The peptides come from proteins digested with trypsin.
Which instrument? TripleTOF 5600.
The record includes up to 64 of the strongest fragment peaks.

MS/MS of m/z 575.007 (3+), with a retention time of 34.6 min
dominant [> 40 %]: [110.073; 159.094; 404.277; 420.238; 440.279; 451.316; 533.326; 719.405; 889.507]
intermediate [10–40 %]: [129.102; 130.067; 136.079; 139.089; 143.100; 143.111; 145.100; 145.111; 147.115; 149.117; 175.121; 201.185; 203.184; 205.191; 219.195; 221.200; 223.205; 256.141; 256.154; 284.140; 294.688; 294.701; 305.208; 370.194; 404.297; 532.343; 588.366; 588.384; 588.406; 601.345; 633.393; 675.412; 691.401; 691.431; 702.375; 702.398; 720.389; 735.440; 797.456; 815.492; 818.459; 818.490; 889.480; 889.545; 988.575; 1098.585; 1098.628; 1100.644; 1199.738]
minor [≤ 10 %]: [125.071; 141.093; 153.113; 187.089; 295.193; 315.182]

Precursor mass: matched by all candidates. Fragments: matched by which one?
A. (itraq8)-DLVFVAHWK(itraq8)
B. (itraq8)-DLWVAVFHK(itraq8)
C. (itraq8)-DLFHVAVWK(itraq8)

Option B: (itraq8)-DLWVAVFHK(itraq8). Ion matches (b and y): 3 for A, 10 for B and 3 for C.

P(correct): 99%
Peak identities:
* 110.073 = imm H
* 159.094 = imm W
* 294.688 = y2^2+
* 420.238 = b1
* 451.316 = y1
* 533.326 = b2
* 588.384 = y2
* 691.401 = a3
* 719.405 = b3
* 735.440 = y3
* 818.459 = b4
* 889.507 = b5
* 988.575 = b6